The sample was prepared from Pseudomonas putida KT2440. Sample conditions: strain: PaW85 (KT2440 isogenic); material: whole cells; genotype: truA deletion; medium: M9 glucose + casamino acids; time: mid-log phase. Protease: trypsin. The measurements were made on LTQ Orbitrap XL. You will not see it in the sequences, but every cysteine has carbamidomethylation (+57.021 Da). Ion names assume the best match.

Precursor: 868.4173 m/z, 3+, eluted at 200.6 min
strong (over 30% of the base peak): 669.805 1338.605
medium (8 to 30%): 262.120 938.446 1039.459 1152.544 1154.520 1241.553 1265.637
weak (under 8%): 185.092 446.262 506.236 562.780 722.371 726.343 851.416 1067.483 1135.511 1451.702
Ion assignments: 185.092 (int PS), 262.120 (b2), 446.262 (y4), 669.805 (y12^2), 722.371 (y6), 726.343 (y13^2), 851.416 (y7), 938.446 (y8), 1039.459 (b8), 1067.483 (y9), 1135.511 (b9-NH3), 1152.544 (b9), 1154.520 (y10), 1241.553 (y11), 1265.637 (b10), 1338.605 (y12), 1451.702 (y13)
What it could be:
  FNFDNKSWILPSSESEFEEGIK: 0.99
Modifications: none
Precursor mass error: +2.8 ppm
Taxon: Pseudomonas putida
Order not fixed by the main ion series: F1-N2, F3-W8, F17-E18, E19-K22